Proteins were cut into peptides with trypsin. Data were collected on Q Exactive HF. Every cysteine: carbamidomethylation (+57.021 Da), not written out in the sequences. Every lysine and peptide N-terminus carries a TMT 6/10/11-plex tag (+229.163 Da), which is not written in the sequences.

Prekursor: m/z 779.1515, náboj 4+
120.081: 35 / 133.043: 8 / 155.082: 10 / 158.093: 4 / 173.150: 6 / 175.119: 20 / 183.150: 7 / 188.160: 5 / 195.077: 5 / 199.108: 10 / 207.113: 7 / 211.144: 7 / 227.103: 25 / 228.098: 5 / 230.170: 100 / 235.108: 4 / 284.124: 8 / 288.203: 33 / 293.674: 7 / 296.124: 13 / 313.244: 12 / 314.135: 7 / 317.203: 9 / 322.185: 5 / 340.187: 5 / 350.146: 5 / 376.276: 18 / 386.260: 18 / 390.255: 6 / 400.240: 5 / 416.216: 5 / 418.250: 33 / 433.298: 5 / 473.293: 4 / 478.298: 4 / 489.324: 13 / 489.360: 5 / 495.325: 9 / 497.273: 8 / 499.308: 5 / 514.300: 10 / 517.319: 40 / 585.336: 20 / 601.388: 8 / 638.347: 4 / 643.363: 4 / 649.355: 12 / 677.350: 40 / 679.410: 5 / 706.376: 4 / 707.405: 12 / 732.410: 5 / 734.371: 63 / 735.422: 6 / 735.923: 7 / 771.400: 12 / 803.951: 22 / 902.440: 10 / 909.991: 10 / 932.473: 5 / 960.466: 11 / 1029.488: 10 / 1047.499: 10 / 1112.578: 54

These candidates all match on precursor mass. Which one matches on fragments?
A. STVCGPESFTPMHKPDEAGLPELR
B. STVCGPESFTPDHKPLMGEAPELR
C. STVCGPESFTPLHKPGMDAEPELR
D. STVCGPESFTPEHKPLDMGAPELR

STVCGPESFTPDHKPLMGEAPELR (B). b and y ions matched: 11 for A, 17 for B, 11 for C and 12 for D.

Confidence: 99%
Explained peaks: 175.119 [y1+], 288.203 [y2+], 514.300 [y4+], 585.336 [y5+], 771.400 [y7+], 902.440 [y8+], 1112.578 [y10+], 735.422 [y11++], 803.951 [y12++], 909.991 [y14++], 317.203 [b1+], 418.250 [b2+], 517.319 [b3+], 677.350 [b4+], 734.371 [b5+], 960.466 [b7+], 1047.499 [b8+], 158.093 [y1-NH3+], 497.273 [y4-NH3+], 400.240 [b2-H2O+], 499.308 [b3-H2O+], 1029.488 [b8-H2O+], 390.255 [a2+], 489.324 [a3+], 649.355 [a4+], 706.376 [a5+], 932.473 [a7+], 155.082 [int. GP], 183.150 [int. PL-CO], 199.108 [int. TP], 207.113 [int. SF-CO], 211.144 [int. PL], 227.103 [int. PE], 235.108 [int. SF], 284.124 [int. GPE], 296.124 [int. PES-H2O], 314.135 [int. PES], 340.187 [int. PEL], 350.146 [int. PDH], 495.325 [int. HK], 707.405 [int. PDHK], 120.081 [Imm-F], 133.043 [Imm-C(cam)], 230.170 [whole tag], 735.923 [y11++ 13C]